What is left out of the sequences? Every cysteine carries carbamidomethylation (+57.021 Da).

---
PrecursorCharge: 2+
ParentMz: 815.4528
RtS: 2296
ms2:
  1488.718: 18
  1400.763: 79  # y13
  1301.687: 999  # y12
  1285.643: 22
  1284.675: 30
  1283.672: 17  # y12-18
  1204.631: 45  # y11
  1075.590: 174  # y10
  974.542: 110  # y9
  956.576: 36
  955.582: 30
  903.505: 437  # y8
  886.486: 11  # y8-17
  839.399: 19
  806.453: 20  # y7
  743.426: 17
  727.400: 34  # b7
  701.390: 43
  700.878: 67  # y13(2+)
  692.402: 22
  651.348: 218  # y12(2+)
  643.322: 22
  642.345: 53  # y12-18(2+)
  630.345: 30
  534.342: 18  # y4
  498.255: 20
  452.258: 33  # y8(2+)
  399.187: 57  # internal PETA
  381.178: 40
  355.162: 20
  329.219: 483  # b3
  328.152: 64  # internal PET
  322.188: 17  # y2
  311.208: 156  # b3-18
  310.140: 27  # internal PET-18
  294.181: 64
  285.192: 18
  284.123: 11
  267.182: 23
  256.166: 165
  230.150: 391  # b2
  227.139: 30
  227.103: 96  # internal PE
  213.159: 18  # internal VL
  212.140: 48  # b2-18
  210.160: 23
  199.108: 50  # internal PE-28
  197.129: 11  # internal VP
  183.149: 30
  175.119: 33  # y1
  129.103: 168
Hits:
1) TKVPETAPNGTVLFR (confidence 0.99)
Modified residues: none
Chemical formula: C73H120N20O22
Bonds covered: 10 of 14
Taxon: Homo sapiens
Neutral mass: 1628.891 Da

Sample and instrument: The sample material stems from Homo sapiens. The protein sample was treated with trypsin for digestion. For these spectra the fragmentation method was HCD.